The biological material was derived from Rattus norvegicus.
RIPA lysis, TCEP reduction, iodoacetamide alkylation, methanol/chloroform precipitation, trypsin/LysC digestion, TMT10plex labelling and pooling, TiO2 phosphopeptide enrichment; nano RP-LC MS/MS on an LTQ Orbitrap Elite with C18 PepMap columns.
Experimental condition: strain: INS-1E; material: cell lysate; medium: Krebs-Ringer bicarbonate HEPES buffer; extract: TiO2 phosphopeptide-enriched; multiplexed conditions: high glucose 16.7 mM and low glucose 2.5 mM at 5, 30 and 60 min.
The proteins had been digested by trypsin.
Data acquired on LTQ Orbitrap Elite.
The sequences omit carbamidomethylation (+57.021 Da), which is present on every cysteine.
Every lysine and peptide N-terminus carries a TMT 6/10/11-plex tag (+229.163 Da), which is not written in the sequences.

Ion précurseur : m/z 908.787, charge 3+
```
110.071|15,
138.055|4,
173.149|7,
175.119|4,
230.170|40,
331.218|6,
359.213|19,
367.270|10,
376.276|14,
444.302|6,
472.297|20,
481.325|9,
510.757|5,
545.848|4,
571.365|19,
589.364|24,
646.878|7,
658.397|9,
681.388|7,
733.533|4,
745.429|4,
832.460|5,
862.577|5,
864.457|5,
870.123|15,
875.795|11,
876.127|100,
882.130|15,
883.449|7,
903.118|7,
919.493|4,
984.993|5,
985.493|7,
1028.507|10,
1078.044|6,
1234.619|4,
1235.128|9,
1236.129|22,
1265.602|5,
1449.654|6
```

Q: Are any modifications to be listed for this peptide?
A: Yes, the peptide is modified: phosphorylation on S12.

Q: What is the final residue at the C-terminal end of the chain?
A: The residue is lysine (K).

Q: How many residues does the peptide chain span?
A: Peptide length = 19 residues.

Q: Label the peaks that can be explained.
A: 876.13 (precursor-98^3), 230.17 (whole tag), 589.36 (y6^2), 472.30 (b2), 359.21 (b1), 571.37 (b3), 376.28 (y1), 1028.51 (y16-98^2), 367.27 (y2^2), 481.33 (y4^2), 658.40 (b4), 681.39 (y8-98^2), 985.49 (y15-98^2 13C), 646.88 (y7^2), 903.12 (precursor-17^3), 331.22 (a1), 444.30 (a2), 1449.65 (b13-98), 1078.04 (y17-98^2), 984.99 (y15-98^2), 862.58 (y3), 832.46 (b6), 1265.60 (b11), 545.85 (y5^2), 733.53 (y2), 745.43 (b5), 919.49 (b7)

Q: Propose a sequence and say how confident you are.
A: ELVSSSSSGSDS[Phospho]DSEVEKK
Estimated confidence: 90%

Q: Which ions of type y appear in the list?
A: y1, y2, y3, y4, y5, y6 and y7.

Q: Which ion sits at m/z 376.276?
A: Peak at m/z 376.276, assigned y1: the last residue (K), charge 1+.